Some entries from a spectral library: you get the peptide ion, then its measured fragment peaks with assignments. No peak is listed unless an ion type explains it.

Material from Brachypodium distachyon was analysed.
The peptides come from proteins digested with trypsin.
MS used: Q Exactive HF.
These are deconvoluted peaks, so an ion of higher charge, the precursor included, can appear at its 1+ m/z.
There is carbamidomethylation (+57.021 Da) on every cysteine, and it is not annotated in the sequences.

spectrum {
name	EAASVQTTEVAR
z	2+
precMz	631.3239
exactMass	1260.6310
Ion m/z	I	label
131.082	78	internal-AS-CO
141.066	62	internal-AS-H2O
159.077	68	internal-AS
173.092	191	a2
175.119	299	y1
183.077	151	b2-H2O
201.087	342	b2
230.113	63	internal-QT
246.155	67	y2
254.113	129	b3-H2O
272.123	92	b3
300.155	76	internal-EVA
341.146	249	b4-H2O
345.224	85	y3
440.211	69	b5-H2O
474.266	76	y4
575.314	213	y5
676.361	583	y6
786.411	103	y7-H2O
787.395	206	y7-NH3
804.421	1000	y7
903.492	239	y8
990.519	357	y9
1061.551	197	y10
}
Chance of being right: 0.99

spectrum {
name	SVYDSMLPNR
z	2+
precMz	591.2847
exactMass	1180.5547
Ion m/z	I	label
136.076	807	Imm-Y
158.093	34	y1-NH3
159.113	1000	a2
175.119	204	y1
187.108	257	b2
212.103	39	internal-PN
251.103	94	internal-YD-CO
279.097	152	internal-YD
348.118	23	internal-YDS-H2O
366.131	96	internal-YDS
369.188	98	y3-NH3
386.214	571	y3
482.271	23	y4-NH3
499.299	201	y4
630.339	152	y5
717.370	527	y6
832.396	353	y7
978.442	24	y8-NH3
995.459	568	y8
}
Chance of being right: 0.99

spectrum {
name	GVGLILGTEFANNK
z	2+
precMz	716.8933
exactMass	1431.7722
Ion m/z	I	label
120.081	733	Imm-F
129.102	830	a2
130.086	116	y1-NH3
143.118	193	internal-GL-CO
147.113	289	y1
157.097	198	b2
171.112	111	internal-GL
214.119	570	b3
284.197	178	internal-GLI
299.207	712	a4
327.203	657	b4
375.201	251	y3
412.292	323	a5
440.287	224	b5
446.239	204	y4
593.307	172	y5
722.344	94	y6
823.391	163	y7
862.403	137	y8-H2O
880.417	1000	y8
993.499	803	y9
1106.584	392	y10
}
Chance of being right: 0.99

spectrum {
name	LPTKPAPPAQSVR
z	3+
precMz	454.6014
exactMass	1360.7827
Ion m/z	I	label
175.119	979	y1
183.149	130	a2
343.208	120	y3-H2O
353.218	169	b7^2
377.714	106	y7^2
489.278	284	y4
560.313	358	y5
657.369	1000	y6
754.423	108	y7
922.504	446	y9
}
Chance of being right: 0.99